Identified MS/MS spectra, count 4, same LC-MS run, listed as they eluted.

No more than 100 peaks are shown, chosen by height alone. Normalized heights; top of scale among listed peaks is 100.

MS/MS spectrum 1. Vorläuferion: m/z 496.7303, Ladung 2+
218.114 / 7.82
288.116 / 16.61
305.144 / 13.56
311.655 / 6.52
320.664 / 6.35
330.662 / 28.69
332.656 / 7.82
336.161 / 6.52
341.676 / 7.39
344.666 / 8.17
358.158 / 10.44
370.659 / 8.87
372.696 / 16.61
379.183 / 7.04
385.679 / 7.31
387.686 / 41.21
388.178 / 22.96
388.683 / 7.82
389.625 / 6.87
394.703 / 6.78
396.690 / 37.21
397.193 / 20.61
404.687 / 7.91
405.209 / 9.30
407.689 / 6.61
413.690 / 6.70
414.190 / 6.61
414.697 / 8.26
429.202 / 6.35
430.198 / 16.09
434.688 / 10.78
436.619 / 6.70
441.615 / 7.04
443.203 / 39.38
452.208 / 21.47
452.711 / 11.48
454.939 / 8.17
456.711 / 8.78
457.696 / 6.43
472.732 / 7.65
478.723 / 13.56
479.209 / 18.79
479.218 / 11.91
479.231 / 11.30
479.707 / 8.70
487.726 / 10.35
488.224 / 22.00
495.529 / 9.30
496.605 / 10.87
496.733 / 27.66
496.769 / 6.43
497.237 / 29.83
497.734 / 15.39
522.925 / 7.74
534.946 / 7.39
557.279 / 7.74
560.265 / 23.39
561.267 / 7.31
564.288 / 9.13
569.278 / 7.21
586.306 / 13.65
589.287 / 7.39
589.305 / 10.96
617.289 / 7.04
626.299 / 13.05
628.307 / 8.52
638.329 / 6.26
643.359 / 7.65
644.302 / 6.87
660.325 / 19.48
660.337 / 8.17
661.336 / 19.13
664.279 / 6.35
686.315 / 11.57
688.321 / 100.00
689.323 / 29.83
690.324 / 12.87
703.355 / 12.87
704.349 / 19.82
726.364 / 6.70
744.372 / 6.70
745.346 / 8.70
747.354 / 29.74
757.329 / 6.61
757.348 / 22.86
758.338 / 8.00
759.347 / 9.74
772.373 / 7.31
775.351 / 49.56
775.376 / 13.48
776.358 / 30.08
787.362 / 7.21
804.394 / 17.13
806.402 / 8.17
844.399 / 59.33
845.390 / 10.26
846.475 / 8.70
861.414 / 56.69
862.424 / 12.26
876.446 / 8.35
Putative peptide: MGTNRGASQA, near certain
PTMs: none; Molecular formula: C37H65N15O15S; Monoisotopic mass: 991.4505 Da; Precursor mass error: -4.5 ppm; From protein: Transgelin-2 (Tagln2, Q9WVA4); Protein's organism: Mus musculus
Matched peaks: 218.11 y2, 288.12 y3-NH3, 305.14 y3, 344.67 b7(2+), 388.18 b8(2+), 388.68 b8(2+)+i, 443.20 b9-H2O(2+), 452.21 b9(2+), 452.71 b9(2+)+i, 487.73 precursor-H2O(2+), 488.22 precursor-NH3(2+), 496.73 precursor(2+), 497.24 precursor(2+)+i, 497.73 precursor(2+)+2i, 560.27 b5, 561.27 b5+i, 589.29 a6, 589.31 y6, 617.29 b6, 660.33 a7, 686.32 y7-NH3, 688.32 b7, 689.32 b7+i, 690.32 b7+2i, 703.36 y7, 747.35 a8, 757.35 b8-H2O, 775.35 b8, 776.36 b8+i, 787.36 y8-NH3, 804.39 y8, 844.40 y9-NH3, 861.41 y9, 862.42 y9+i

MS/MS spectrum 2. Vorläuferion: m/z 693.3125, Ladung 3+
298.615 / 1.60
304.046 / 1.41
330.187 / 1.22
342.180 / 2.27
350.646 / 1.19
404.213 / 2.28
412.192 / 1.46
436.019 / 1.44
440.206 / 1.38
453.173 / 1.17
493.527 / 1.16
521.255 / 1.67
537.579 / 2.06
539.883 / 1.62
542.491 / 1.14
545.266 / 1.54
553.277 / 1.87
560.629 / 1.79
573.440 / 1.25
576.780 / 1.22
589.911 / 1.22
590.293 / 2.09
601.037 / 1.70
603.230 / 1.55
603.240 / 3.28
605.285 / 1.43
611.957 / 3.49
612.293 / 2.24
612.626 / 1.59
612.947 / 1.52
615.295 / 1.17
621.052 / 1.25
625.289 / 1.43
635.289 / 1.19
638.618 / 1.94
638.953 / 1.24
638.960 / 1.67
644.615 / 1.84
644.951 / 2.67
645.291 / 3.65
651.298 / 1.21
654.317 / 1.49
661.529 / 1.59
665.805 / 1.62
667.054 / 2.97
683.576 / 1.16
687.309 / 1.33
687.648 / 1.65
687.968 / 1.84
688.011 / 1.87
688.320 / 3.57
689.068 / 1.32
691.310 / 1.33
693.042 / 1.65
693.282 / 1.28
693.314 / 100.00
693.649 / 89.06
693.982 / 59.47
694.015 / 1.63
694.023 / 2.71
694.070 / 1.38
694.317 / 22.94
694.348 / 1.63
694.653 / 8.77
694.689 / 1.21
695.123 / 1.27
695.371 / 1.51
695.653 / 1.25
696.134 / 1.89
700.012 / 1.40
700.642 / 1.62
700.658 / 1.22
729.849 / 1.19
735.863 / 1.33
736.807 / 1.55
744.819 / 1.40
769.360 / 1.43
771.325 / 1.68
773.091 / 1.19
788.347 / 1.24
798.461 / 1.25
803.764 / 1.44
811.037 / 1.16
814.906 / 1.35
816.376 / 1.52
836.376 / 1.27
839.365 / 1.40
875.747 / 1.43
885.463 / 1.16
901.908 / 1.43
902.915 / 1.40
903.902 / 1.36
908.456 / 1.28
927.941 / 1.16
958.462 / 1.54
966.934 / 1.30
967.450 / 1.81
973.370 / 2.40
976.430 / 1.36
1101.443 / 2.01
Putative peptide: (+42.01)-SDSRDPASDQMKQWKEQ, near certain
PTMs: acetylation on the N-terminus; Molecular formula: C85H132N26O33S; Monoisotopic mass: 2076.9171 Da; Precursor mass error: -0.7 ppm; From protein: Catalase (Cat, P24270); Protein's organism: Mus musculus
Matched peaks: 350.65 b6(2+), 404.21 y3, 553.28 y8(2+), 590.29 y4, 603.24 b5, 611.96 y15(3+), 612.29 y15(3+)+i, 612.63 y15(3+)+2i, 645.29 y10-H2O(2+), 687.31 precursor-H2O(3+), 687.65 precursor-H2O(3+)+i, 693.31 precursor(3+), 693.65 precursor(3+)+i, 693.98 precursor(3+)+2i, 744.82 b13(2+), 771.33 b7, 901.91 b15(2+), 1101.44 b10

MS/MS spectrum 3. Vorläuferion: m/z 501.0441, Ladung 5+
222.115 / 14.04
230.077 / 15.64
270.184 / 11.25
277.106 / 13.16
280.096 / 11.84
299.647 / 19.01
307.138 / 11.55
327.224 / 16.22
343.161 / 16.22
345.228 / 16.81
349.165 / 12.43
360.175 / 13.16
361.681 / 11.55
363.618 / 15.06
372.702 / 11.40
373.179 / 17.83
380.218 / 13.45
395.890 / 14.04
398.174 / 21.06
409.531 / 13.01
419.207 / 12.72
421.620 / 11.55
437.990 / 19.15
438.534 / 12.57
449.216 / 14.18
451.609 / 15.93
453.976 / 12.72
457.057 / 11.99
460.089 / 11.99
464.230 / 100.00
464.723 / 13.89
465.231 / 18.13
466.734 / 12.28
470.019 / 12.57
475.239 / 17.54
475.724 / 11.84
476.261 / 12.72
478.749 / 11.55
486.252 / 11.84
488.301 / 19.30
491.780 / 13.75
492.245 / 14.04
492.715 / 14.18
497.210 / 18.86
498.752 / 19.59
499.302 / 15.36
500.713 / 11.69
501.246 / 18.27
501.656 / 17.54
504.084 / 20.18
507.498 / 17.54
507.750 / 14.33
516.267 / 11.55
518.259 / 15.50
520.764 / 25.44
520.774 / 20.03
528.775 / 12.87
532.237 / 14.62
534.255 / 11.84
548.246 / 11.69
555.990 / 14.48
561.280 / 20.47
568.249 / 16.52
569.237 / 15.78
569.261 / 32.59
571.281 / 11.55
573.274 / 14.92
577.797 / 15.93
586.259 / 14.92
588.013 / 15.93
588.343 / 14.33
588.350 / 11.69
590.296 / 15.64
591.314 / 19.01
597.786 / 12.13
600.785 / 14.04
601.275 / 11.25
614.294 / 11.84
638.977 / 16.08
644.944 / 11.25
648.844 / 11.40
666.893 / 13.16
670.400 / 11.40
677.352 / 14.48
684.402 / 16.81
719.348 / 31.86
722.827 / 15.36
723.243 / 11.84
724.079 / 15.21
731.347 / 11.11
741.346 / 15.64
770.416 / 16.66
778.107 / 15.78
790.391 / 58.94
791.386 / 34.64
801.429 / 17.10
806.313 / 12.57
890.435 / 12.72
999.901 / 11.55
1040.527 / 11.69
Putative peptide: NARDESKKTANDMIHAENMRLG, very likely
PTMs: none; Molecular formula: C100H169N35O36S2; Monoisotopic mass: 2500.1911 Da; Precursor mass error: -2.8 ppm; From protein: Moesin (Msn, P26041); Protein's organism: Mus musculus
Matched peaks: 345.23 y3, 360.18 y6(2+), 464.23 y8(2+), 476.26 y4, 520.77 y9(2+), 568.25 b5-H2O, 569.24 b5-NH3, 571.28 b15(3+), 573.27 y5-NH3, 586.26 b5, 719.35 y6, 722.83 b13-NH3(2+), 731.35 b13(2+), 790.39 y7, 1040.53 y9

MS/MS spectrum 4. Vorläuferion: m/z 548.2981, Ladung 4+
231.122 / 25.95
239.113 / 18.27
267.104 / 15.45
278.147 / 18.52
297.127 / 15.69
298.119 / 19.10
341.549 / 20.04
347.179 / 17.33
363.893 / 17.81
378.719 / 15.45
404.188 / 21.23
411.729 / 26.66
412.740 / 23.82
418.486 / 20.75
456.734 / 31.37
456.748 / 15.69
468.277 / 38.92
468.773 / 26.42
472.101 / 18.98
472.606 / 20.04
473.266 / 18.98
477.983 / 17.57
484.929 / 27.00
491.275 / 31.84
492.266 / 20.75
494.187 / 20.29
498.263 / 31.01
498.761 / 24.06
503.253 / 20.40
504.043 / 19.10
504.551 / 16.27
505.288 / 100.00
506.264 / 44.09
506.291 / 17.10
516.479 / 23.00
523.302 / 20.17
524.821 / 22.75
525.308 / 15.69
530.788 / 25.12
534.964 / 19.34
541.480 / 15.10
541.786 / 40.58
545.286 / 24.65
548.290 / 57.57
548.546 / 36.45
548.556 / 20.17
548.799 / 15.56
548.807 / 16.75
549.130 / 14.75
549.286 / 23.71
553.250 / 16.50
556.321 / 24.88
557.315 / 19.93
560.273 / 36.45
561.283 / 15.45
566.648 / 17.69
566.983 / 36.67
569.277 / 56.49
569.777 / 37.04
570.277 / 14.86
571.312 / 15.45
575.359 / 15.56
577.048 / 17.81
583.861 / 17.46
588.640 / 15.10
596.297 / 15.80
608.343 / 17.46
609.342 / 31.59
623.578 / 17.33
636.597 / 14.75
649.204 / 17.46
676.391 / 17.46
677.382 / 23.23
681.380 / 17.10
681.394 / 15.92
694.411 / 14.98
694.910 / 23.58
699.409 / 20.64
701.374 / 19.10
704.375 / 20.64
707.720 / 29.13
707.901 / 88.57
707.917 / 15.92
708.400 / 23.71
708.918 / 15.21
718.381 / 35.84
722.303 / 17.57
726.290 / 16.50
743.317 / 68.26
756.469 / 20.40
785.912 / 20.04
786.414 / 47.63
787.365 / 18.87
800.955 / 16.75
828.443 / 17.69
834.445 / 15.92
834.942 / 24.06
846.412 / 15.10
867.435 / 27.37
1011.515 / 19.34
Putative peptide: ASVKHPYEVAIKEEAKLFM, near certain
PTMs: none; Molecular formula: C101H160N24O28S; Monoisotopic mass: 2189.1555 Da; Precursor mass error: +3.6 ppm; From protein: Peroxisomal bifunctional enzyme (Ehhadh, Q9DBM2); Protein's organism: Mus musculus
Matched peaks: 297.13 y2, 456.73 b8(2+), 484.93 b13(3+), 498.26 y8(2+), 498.76 y8(2+)+i, 505.29 b5-H2O, 506.26 b9(2+), 506.29 b5-H2O+i, 523.30 b5, 541.79 b10(2+), 560.27 int. PYEVA, 609.34 y5, 704.38 y12(2+), 718.38 b13-NH3(2+), 785.91 y13(2+), 834.45 y14(2+), 834.94 y14(2+)+i, 867.44 y7, 1011.52 b9

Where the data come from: Biological source: Mus musculus. Experimental condition: material: kidney; extract: endogenous peptide extract. Undigested sample; no protease applied. The mass spectrometer was timsTOF HT.